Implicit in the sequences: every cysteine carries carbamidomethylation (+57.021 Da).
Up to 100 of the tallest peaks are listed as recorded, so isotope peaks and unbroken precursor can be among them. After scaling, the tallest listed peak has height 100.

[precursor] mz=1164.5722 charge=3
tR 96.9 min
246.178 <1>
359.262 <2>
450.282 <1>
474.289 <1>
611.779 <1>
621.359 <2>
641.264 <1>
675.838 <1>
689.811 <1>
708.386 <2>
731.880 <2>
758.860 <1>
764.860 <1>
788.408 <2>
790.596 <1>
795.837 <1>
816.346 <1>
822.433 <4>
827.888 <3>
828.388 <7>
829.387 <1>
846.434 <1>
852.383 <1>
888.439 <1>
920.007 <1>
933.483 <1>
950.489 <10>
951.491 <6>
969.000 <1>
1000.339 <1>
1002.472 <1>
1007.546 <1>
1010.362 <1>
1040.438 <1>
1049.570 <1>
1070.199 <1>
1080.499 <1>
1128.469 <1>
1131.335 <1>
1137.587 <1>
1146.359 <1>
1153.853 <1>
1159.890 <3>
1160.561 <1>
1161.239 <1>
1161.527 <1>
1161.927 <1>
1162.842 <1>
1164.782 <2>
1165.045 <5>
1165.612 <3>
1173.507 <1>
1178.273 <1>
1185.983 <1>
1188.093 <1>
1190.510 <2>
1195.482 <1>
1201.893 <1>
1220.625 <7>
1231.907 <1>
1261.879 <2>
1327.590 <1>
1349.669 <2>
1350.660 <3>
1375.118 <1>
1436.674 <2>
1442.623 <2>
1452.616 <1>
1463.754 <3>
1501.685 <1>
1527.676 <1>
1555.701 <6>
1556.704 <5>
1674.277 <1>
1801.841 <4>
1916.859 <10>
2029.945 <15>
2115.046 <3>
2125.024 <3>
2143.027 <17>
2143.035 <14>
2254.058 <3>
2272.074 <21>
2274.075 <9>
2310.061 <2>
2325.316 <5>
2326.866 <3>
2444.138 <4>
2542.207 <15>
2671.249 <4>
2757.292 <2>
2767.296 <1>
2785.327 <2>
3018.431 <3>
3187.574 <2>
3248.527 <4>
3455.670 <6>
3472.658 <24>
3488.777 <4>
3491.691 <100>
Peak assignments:
m/z 246.178: y2 +VK
m/z 359.262: y3 +I
m/z 474.289: y4 +D
m/z 621.359: y5 +F
m/z 708.386: y6 +S
m/z 822.433: y7 +N
m/z 950.489: y8 +Q
m/z 1049.570: y9 +V
m/z 1220.625: y11 +GN
m/z 1349.669: y12 +E
m/z 731.880: y13 2+ +L
m/z 969.000: y17 2+
m/z 641.264: b6
m/z 1040.438: b10
m/z 1327.590: b13 +LSS
m/z 1442.623: b14 +D
m/z 1555.701: b15 +I
m/z 827.888: b16 2+ +V
m/z 1801.841: b17 +F
m/z 1916.859: b18 +D
m/z 2029.945: b19 +I
m/z 2143.035: b20 +L
m/z 2272.074: b21 +E
m/z 2542.207: b24 +GNV
m/z 3018.431: b28
m/z 611.779: b12-H2O 2+
m/z 2125.024: b20-H2O
m/z 2254.058: b21-H2O
m/z 2767.296: b26-NH3
m/z 2115.046: a20
m/z 3491.691: p
m/z 951.491: y8 isotope
m/z 1556.704: b15 isotope
Candidate: TM(+15.99)SPAHSSPQLSSDIVFDILEGNVQNSFDIVK
Confidence in the match: near certain
Formula: C152H239N39O53S; Order not fixed by the main ion series: T1-H6, S7-Q10, L11-S13, G22-N23, V31-K32

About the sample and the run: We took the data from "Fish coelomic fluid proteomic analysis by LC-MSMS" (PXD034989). The peptides result from digestion with trypsin. Acquired on timsTOF Pro.